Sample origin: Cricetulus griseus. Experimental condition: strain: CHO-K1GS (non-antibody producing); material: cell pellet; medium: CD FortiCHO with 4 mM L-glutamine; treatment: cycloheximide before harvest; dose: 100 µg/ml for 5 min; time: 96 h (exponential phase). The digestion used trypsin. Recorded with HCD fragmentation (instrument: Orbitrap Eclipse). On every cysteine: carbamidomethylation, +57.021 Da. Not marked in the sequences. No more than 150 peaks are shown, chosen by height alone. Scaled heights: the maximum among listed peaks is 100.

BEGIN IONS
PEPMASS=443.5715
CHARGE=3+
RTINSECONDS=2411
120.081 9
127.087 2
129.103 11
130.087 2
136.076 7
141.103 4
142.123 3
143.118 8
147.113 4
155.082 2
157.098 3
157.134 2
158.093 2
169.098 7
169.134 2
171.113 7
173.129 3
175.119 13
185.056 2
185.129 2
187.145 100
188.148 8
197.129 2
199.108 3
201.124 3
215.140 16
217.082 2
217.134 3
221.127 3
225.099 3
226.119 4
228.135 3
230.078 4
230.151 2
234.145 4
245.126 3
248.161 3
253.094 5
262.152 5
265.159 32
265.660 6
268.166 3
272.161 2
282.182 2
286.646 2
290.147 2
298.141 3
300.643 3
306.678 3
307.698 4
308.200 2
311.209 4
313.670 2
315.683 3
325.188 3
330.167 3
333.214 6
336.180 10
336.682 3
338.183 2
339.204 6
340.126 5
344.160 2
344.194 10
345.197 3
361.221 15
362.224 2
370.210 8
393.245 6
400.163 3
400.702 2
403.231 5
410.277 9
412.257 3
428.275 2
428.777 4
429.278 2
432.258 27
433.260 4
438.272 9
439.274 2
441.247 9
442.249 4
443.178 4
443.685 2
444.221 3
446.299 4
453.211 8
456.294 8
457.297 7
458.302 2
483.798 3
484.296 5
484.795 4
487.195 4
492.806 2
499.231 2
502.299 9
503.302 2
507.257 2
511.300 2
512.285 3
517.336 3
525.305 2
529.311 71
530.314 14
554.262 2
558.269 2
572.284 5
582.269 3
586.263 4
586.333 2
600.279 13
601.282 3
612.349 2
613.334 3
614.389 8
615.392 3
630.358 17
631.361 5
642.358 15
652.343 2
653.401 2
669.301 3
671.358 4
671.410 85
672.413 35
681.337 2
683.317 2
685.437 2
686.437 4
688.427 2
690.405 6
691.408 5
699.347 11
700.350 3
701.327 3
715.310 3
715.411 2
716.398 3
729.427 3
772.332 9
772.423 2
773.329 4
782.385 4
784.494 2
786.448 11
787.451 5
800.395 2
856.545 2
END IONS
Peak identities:
175.119	y1 +R
262.152	y2 +S
361.221	y3 +V
432.258	y4 +A
529.311	y5 +P
265.159	y5^2
630.358	y6 +T
315.683	y6^2
729.427	y7 +V
201.124	b2 +LS
338.183	b3 +H
453.211	b4 +D
600.279	b5 +F
300.643	b5^2
699.347	b6 +V
800.395	b7 +T
400.702	b7^2
158.093	y1-NH3
245.126	y2-NH3
344.194	y3-NH3
511.300	y5-H2O
512.285	y5-NH3
612.349	y6-H2O
613.334	y6-NH3
306.678	y6-H2O^2
582.269	b5-H2O
681.337	b6-H2O
782.385	b7-H2O
173.129	a2
572.284	a5
671.358	a6
268.166	internal-PAV
340.126	internal-SHD
400.163	internal-HDF
487.195	internal-SHDF
499.231	internal-HDFV
120.081	immonium F
265.660	y5^2+i
345.197	y3-NH3+i
362.224	y3+i
433.260	y4+i
530.314	y5+i
601.282	b5+i
631.361	y6+i
700.350	b6+i
Candidate: LSHDFVTPAVSR
Confidence: 99%
Runners-up: none
Calculated monoisotopic mass: 1327.6884 Da | Precursor mass error: +3.2 ppm | Intensity explained: 35% | Species: Cricetulus griseus
Probable second peptide in the scan: TIGPALVSK (2+), giving y1 147.113, b2 215.140, y2 234.145, b3 272.161, y3 333.214, y4 446.299, y5 517.336, y6 614.389, y7 671.410, y8 784.494